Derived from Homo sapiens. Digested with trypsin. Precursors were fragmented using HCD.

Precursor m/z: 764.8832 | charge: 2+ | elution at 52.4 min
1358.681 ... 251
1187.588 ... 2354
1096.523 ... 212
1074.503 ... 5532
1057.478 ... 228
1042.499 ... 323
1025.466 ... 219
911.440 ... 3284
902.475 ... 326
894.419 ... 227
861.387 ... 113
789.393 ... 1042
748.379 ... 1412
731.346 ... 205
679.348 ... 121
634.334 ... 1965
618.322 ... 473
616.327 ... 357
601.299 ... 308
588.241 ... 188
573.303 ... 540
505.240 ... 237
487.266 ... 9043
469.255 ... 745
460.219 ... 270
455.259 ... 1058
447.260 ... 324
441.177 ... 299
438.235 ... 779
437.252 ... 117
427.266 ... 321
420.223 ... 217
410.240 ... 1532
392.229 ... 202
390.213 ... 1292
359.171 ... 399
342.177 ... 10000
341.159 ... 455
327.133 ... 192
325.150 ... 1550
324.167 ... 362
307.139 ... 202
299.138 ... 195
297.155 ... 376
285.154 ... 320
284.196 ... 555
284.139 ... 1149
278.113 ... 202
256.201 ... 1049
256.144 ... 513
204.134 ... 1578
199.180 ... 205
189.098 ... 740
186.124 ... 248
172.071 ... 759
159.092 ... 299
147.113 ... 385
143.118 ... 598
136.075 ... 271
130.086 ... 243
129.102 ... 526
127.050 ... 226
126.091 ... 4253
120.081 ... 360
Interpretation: [Acetyl]-GNKLYYNFPWGK
Match confidence: 80%
Not ruled out: GNK[Acetyl]LYYNFPWGK, probability 20%
Too few site-determining ions to place the modification firmly.
Protein: DNA polymerase subunit gamma-2 (POLG2, Q9UHN1); Residues: 286-297; Species: Homo sapiens; Precursor neutral mass: 1527.752 Da
Fragment ions (top candidate): b3 = 342.177, y4 = 487.266, y8 = 1074.503, y7 = 911.440, y9 = 1187.588, y5 = 634.334, y2 = 204.134, b3-NH3 = 325.150, y6 = 748.379, y3 = 390.213, int PW = 284.139, b4 = 455.259, b4-NH3 = 438.235, y4-H2O = 469.255, y1-H2O = 129.102, int PW-CO = 256.144, b5 = 618.322, int PWG = 341.159, int NFP = 359.171, y1 = 147.113, b3-H2O = 324.167, imm. F = 120.081, b8 = 1042.499, a4 = 427.266, b5-NH3 = 601.299, imm. W = 159.092, int YYN = 441.177, imm. Y = 136.075, y2-H2O = 186.124, y1-NH3 = 130.086, y8-NH3 = 1057.478, y7-NH3 = 894.419, b8-NH3 = 1025.466, y6-NH3 = 731.346, int YN = 278.113, int YY-CO = 299.138, int YY = 327.133, int YYNF = 588.241, b4-H2O = 437.252